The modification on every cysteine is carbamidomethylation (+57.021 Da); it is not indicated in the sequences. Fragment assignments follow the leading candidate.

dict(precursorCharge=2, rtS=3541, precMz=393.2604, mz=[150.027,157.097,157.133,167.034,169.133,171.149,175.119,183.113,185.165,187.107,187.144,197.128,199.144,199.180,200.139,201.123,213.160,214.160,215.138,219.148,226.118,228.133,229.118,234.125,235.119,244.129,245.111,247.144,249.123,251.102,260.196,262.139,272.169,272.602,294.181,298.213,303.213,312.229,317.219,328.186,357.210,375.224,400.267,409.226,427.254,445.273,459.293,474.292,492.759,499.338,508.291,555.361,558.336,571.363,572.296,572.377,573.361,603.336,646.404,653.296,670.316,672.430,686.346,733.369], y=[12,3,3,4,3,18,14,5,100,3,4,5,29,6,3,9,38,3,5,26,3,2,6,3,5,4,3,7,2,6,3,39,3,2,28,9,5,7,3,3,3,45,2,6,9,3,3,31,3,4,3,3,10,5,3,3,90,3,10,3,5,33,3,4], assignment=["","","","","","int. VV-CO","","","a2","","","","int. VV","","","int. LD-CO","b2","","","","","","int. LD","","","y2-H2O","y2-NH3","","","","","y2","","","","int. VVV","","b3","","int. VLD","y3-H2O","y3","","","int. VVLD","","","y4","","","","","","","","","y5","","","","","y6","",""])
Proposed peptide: IVVVLDK (confidence 0.99)
Theoretical neutral mass: 784.5058 Da | Error: +0.5 ppm | Bond coverage: 5 of 6 | Observed mass: 784.506 Da

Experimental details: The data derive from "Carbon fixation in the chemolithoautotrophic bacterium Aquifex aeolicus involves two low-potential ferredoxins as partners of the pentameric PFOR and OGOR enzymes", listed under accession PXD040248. The sample comes from Aquifex aeolicus. Experimental condition: strain: VF5; material: cells; medium: SME mineral medium with thiosulfate under H2/CO2; time: late exponential phase; extract: total protein extract (5% SDS), S-Trap digestion. Cleaved with trypsin. Tandem mass spectra were obtained on Q Exactive by means of HCD fragmentation.